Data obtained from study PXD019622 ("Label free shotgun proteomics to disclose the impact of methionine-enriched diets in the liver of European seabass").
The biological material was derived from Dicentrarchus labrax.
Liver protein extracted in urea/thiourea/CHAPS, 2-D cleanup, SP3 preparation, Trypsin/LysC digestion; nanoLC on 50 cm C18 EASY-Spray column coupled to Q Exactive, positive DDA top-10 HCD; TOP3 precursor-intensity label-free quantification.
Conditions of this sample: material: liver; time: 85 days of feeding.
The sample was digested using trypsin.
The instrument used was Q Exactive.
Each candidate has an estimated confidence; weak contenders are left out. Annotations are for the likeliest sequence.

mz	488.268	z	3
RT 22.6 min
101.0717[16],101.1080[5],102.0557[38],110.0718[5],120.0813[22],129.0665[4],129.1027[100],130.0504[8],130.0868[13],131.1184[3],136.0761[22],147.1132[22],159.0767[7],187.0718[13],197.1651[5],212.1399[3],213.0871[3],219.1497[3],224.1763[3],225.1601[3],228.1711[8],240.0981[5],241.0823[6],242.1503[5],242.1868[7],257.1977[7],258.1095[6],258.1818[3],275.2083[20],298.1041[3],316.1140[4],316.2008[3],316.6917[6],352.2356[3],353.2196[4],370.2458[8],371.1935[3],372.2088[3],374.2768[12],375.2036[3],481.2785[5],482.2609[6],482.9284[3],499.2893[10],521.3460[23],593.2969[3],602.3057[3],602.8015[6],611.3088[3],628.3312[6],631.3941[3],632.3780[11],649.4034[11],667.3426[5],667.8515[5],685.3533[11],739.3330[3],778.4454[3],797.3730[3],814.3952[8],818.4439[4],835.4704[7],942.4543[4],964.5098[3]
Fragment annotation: imm(Q) 101.0717, a1+ 101.1080, imm(E) 102.0557, imm(F) 120.0813, y1-H2O+ 129.1027, y1-NH3+ 130.0868, y1+ 147.1132, int. EG-CO 159.0767, int. EG 187.0718, b2-H2O+ 224.1763, b2-NH3+ 225.1601, int. VK 228.1711, int. QE-H2O 240.0981, int. LQ 242.1503, b2+ 242.1868, y2-H2O+ 257.1977, int. QE 258.1095, y2-NH3+ 258.1818, y2+ 275.2083, int. EEG-H2O 298.1041, int. EEG 316.1140, y5-NH3++ 316.6917, b3-H2O+ 352.2356, b3-NH3+ 353.2196, b3+ 370.2458, int. LQE 371.1935, y3+ 374.2768, int. QFV 375.2036, b4-H2O+ 481.2785, prec-H2O+++ 482.2609, b4+ 499.2893, y4+ 521.3460, y10-H2O++ 602.3057, y10-NH3++ 602.8015, y10++ 611.3088, b5+ 628.3312, y5-NH3+ 632.3780, y5+ 649.4034, b6-H2O+ 667.3426, y11++ 667.8515, b6+ 685.3533, y6+ 778.4454, b7-NH3+ 797.3730, b7+ 814.3952, y7-NH3+ 818.4439, y7+ 835.4704, b8+ 942.4543, y8+ 964.5098
Assignment: KLQEEGEQFVKK
Match confidence: 99%
Mods: none
Chemical formula: C65H107N17O21
Monoisotopic mass: 1461.7827 Da
Share of listed intensity explained: 86%
Cleavages seen: 11 of 11
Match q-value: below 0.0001
From protein: Sterol carrier protein 2b (scp2b, A0A8C4E3E0)
Location: 80-91
Species: Dicentrarchus labrax
Precursor neutral mass: 1461.782 Da
Residues the ladder does not order: none